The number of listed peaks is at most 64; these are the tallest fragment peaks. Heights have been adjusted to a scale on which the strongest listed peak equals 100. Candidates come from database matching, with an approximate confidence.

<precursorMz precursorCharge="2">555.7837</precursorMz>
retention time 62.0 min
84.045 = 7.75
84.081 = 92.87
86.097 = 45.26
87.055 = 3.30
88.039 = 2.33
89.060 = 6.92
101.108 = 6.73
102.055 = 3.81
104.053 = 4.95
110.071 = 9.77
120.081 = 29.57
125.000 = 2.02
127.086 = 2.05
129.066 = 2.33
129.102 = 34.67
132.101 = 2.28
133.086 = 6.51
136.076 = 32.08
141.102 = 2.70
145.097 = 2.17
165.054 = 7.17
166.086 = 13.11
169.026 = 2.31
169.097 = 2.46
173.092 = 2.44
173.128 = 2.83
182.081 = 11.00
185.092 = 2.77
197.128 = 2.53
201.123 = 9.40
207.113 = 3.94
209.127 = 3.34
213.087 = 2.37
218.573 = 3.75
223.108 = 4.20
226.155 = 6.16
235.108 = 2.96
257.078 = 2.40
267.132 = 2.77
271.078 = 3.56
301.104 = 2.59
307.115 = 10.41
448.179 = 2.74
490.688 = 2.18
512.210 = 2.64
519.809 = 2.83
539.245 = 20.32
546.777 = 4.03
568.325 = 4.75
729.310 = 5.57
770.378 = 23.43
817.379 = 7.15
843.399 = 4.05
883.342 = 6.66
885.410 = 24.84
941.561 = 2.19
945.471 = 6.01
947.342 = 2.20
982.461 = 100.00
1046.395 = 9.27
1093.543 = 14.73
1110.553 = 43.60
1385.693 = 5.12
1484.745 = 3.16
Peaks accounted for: 84.081 imm. K-NH3; 88.039 imm. D; 101.108 a1; 120.081 imm. F; 166.086 y1; 209.127 b2-NH3; 226.155 b2; 546.777 precursor-H2O^2; 568.325 y4; 770.378 y6; 885.410 y7; 945.471 b8; 982.461 y8; 1110.553 precursor
Suggested sequence: KPDSDRFVF
Est. probability: 0.99
Modified residues: none; Monoisotopic mass: 1109.5506 Da; Precursor error: +2.1 ppm; Share of listed intensity explained: 51%; Measured neutral mass: 1109.553 Da

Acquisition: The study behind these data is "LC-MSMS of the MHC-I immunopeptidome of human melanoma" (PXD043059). Organism: Homo sapiens. Sample details: extract: MHC class I immunoprecipitated peptides. Digestion enzyme: none used. Instrument = orbitrap.